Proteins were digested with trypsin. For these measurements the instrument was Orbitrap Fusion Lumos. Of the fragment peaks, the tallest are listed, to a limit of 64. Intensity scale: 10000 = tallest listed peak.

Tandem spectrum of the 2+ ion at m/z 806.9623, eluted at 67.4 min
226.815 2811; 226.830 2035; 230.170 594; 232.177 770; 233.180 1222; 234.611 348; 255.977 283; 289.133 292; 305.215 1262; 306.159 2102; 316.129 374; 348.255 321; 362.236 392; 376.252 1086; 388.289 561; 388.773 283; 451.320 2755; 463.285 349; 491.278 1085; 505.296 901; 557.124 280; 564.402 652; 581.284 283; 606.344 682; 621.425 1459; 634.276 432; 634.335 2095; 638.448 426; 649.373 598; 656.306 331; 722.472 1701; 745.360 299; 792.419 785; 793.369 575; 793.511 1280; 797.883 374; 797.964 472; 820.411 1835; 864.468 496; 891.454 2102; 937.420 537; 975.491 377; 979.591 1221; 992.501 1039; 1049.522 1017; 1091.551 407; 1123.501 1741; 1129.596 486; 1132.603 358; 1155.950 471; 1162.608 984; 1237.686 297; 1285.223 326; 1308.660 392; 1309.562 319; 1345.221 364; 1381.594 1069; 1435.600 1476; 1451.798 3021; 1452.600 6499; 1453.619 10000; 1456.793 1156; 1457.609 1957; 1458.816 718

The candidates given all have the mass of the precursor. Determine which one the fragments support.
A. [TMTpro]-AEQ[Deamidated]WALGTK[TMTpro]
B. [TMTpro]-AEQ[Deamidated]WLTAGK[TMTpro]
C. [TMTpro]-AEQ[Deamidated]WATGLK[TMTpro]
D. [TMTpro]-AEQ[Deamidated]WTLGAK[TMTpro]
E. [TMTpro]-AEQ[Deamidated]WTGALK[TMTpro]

The answer is C, [TMTpro]-AEQ[Deamidated]WATGLK[TMTpro].

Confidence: confident
Explained peaks: 451.320 (y(1)+) | 564.402 (y(2)+) | 621.425 (y(3)+) | 722.472 (y(4)+) | 793.511 (y(5)+) | 979.591 (y(6)+) | 1237.686 (y(8)+) | 376.252 (b(1)+) | 505.296 (b(2)+) | 634.335 (b(3)+) | 820.411 (b(4)+) | 891.454 (b(5)+) | 992.501 (b(6)+) | 1049.522 (b(7)+) | 1162.608 (b(8)+) | 348.255 (a(1)+) | 606.344 (a(3)+) | 792.419 (a(4)+) | 797.964 (precursor-H2O++) | 305.215 (intact tag)